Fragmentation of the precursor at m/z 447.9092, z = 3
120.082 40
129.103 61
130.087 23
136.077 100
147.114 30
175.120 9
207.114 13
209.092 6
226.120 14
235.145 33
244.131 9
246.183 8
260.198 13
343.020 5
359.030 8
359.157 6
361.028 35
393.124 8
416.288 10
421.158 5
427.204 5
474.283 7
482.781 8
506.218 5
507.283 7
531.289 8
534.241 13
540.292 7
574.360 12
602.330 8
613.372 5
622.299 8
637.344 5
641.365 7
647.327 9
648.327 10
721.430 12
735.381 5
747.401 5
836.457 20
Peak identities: immonium F = 120.082, y1-H2O = 129.103, y1-NH3 = 130.087, immonium Y = 136.077, y1 = 147.114, a2 = 235.145, internal DK = 244.131, y2 = 260.198, internal DKD = 359.157, y4 = 416.288, y9 2+ = 482.781, y10-H2O 2+ = 531.289, y10 2+ = 540.292, y6 = 574.360, y7 = 721.430, y8 = 836.457
Peptide call: YVDKDFGTGVLK
Reliability: 99%
Modified residues: none | Intensity explained: 65% | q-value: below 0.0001 | Precursor neutral mass: 1340.706 Da

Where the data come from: The biological source of the sample is Arabidopsis thaliana. Conditions of this sample: strain: Col-0; genotype: wild type; material: seedlings (cotyledons); treatment: lincomycin; time: 6 days after sowing; extract: soluble protein fraction. The digest was prepared with trypsin. Recorded on Q Exactive.